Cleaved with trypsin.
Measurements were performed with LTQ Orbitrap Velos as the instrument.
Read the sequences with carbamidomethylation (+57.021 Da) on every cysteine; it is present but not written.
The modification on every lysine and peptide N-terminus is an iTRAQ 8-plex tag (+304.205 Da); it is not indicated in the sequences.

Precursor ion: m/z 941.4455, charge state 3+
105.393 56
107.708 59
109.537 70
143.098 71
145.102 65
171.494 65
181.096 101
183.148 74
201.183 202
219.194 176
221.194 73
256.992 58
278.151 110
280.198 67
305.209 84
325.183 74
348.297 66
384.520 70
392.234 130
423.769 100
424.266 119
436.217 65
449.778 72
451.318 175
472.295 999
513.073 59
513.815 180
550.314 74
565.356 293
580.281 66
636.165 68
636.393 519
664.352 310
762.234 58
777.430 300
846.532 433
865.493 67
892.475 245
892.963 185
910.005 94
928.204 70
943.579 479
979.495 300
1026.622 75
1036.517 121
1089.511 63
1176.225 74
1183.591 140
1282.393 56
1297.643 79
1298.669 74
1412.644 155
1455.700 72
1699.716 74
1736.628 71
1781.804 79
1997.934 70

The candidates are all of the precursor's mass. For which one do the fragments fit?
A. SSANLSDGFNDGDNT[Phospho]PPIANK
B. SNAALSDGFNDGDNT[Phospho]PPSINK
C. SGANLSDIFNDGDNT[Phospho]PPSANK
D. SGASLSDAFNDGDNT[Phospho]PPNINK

Answer: A
Count of matched b and y ions: 15 for A, 2 for B, 3 for C and 2 for D.

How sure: 99%
Assignments: {"y(1)": 451.32, "y(2)": 565.36, "y(3)": 636.39, "y(5)": 846.53, "y(5)++": 423.77, "y(6)": 943.58, "y(6)++": 472.30, "b(3)": 550.31, "b(4)": 664.35, "b(5)": 777.43, "b(7)": 979.50, "b(8)": 1036.52, "b(9)": 1183.59, "b(10)": 1297.64, "b(11)": 1412.64, "y(7)-H3PO4": 1026.62, "y(7)-H3PO4++": 513.82, "b(15)-H3PO4": 1781.80, "whole tag": 305.21}